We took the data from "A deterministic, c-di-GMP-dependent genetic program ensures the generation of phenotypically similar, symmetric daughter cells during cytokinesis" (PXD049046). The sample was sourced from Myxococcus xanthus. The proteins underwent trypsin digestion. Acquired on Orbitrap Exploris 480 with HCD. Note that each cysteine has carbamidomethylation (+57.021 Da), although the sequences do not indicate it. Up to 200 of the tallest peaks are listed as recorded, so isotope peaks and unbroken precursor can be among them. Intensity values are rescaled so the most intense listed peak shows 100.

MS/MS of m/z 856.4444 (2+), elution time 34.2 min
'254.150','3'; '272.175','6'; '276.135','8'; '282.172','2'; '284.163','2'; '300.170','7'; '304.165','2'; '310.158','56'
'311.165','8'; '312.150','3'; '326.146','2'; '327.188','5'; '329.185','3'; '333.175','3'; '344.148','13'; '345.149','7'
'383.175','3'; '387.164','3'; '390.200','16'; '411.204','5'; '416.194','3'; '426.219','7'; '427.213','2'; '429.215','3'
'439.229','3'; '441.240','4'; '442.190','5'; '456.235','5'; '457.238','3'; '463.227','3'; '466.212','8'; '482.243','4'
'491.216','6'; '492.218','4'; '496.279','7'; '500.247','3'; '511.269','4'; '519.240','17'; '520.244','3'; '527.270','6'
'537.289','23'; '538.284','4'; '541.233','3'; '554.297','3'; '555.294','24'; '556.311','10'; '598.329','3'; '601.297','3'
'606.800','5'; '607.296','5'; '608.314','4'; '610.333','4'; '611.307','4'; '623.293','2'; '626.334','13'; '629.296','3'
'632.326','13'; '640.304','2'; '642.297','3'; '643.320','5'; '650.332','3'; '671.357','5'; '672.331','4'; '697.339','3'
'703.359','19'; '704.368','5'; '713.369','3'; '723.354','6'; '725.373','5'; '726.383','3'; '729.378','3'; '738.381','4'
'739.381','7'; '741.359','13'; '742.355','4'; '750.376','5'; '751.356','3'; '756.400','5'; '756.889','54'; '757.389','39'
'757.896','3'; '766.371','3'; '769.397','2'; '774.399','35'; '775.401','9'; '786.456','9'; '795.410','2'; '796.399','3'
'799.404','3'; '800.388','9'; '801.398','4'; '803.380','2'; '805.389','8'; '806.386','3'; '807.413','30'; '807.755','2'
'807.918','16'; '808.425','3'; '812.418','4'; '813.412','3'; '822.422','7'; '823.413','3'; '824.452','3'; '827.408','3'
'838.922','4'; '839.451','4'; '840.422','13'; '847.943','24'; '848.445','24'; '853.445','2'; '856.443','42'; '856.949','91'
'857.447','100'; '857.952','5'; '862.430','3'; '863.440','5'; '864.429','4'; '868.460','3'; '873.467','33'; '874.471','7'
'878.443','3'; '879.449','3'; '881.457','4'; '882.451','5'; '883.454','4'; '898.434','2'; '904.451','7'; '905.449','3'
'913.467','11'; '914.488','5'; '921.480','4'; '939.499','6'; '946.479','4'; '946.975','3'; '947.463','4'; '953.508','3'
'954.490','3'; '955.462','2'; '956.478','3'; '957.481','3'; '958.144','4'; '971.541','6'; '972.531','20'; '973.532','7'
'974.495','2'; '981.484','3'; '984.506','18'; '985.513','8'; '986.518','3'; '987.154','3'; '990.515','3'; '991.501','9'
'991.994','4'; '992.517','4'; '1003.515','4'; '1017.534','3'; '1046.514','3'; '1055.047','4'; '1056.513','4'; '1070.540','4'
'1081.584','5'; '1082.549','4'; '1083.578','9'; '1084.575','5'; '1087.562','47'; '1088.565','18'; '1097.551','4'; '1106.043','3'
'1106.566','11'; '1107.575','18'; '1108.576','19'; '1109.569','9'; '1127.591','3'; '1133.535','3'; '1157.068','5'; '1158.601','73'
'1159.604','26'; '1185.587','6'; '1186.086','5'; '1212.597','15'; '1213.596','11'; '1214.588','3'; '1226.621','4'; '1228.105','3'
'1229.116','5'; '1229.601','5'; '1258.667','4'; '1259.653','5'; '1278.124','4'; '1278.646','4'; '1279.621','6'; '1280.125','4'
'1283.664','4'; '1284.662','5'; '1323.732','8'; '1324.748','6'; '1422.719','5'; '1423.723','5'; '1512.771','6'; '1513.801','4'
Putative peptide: ELWAEVALEDNPLGR
Probability: 80%
Fragment annotation:
556.311 → y5
671.357 → y6
800.388 → y7
913.467 → y8
984.506 → y9
1083.578 → y10
1212.597 → y11
1283.664 → y12
429.215 → b3
500.247 → b4
629.296 → b5
799.404 → b7
411.204 → b3-H2O
482.243 → b4-H2O
601.297 → a5
801.398 → y7 iso1
985.513 → y9 iso1
986.518 → y9 iso2
1084.575 → y10 iso1
1213.596 → y11 iso1
1284.662 → y12 iso1